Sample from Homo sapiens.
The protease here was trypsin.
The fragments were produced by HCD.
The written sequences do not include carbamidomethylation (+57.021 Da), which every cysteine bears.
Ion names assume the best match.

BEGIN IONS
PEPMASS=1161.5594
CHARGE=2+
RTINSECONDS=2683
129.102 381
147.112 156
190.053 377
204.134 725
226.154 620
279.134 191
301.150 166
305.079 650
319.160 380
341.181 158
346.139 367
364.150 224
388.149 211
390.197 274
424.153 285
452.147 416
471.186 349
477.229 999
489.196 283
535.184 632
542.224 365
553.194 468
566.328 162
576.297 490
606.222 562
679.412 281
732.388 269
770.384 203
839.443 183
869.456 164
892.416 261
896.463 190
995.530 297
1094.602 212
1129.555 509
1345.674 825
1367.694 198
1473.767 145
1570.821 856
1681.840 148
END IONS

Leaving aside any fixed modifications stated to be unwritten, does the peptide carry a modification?
Yes. On the peptide: acetylation on the N-terminus and oxidation on M1.

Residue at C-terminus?
Lysine, i.e. K.

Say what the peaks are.
147.112 y1, 204.134 y2, 319.160 y3, 390.197 y4, 477.229 y5, 576.297 y6, 732.388 y8, 892.416 y9, 1345.674 y14, 1473.767 y15, 1570.821 y16, 190.053 b1, 305.079 b2, 452.147 b3, 553.194 b4, 129.102 y1-H2O, 301.150 y3-H2O, 1681.840 y17-NH3, 388.149 b3-CH4SO, 489.196 b4-CH4SO, 535.184 b4-H2O, 606.222 b5-H2O, 424.153 a3, 1129.555 precursor-CH4SO^2, 226.154 int PK, 341.181 int PATA, 346.139 int DFT-H2O, 364.150 int DFT, 566.328 int PKPATA

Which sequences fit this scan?
1. [Acetyl]-M[Oxidation]DFTAQPKPATALCGVVSADGK - very strong, 99%

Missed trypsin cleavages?
There are none.

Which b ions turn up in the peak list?
b1, b2, b3 and b4.

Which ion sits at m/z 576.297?
m/z 576.297 = y6; the last 6 residues (VSADGK), charge 1+.

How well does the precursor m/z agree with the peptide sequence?
The calculated value is m/z 1161.5589, and the resulting error is +0.5 ppm.